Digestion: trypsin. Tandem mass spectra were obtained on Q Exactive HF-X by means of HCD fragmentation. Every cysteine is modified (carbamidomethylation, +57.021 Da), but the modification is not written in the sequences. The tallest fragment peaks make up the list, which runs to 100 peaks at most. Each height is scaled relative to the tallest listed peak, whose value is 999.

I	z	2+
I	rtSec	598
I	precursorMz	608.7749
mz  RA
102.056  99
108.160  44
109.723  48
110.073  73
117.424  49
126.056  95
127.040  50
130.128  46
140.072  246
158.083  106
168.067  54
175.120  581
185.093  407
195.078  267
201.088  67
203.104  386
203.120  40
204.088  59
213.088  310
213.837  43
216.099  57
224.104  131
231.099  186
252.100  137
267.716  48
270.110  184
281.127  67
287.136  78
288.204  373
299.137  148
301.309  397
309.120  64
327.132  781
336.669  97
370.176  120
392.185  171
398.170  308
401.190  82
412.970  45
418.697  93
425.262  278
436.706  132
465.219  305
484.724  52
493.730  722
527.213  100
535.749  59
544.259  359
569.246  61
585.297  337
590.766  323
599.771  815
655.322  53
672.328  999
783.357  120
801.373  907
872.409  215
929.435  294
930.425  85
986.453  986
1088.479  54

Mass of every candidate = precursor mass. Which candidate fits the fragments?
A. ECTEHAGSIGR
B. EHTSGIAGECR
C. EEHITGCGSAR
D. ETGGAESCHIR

Best fit: D

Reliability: 99%
Fragment annotation: 175.120 is y(1), 288.204 is y(2), 425.262 is y(3), 585.297 is y(4), 672.328 is y(5), 336.669 is y(5) 2+, 801.373 is y(6), 401.190 is y(6) 2+, 872.409 is y(7), 436.706 is y(7) 2+, 929.435 is y(8), 465.219 is y(8) 2+, 986.453 is y(9), 493.730 is y(9) 2+, 544.259 is y(10) 2+, 231.099 is b(2), 783.357 is y(6)-H2O, 392.185 is y(6)-H2O 2+, 484.724 is y(9)-H2O 2+, 213.088 is b(2)-H2O, 270.110 is b(3)-H2O, 327.132 is b(4)-H2O, 398.170 is b(5)-H2O, 527.213 is b(6)-H2O, 102.056 is a(1), 203.104 is a(2), 599.771 is precursor-H2O 2+, 201.088 is internal AE, 216.099 is internal TGG, 287.136 is internal TGGA, 110.073 is imm H